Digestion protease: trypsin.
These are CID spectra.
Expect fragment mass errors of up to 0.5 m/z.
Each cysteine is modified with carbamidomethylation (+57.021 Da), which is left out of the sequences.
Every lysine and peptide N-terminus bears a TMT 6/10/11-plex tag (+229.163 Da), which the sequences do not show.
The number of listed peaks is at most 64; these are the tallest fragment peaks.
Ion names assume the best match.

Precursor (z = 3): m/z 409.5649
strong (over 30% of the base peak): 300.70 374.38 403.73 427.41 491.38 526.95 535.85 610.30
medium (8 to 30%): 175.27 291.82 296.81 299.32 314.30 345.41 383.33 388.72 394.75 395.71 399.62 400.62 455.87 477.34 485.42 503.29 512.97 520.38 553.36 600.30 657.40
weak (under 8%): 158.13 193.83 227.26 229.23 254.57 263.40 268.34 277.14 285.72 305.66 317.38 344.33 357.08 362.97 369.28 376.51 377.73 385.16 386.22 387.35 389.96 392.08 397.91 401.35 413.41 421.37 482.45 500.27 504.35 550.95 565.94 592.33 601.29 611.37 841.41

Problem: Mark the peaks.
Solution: 158.13 -> y1-17; 175.27 -> y1; 229.23 -> y2-17; 291.82 -> y6-18^2; 299.32 -> y3-18; 300.70 -> y6^2; 314.30 -> b4^2; 317.38 -> y3; 362.97 -> b5^2; 374.38 -> y4; 386.22 -> b1; 403.73 -> prec-18^3; 421.37 -> y9^2; 427.41 -> b6^2; 455.87 -> b7^2; 491.38 -> b8^2; 503.29 -> y5; 504.35 -> y5 13C; 526.95 -> b9^2; 553.36 -> b3-17; 600.30 -> y6; 601.29 -> y6 13C; 657.40 -> y7; 841.41 -> y9

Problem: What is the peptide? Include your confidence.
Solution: RPSGPEGAAR (high)

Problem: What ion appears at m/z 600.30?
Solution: The ion at m/z 600.30 is y6, corresponding to the last 6 residues (PEGAAR), charge 1+.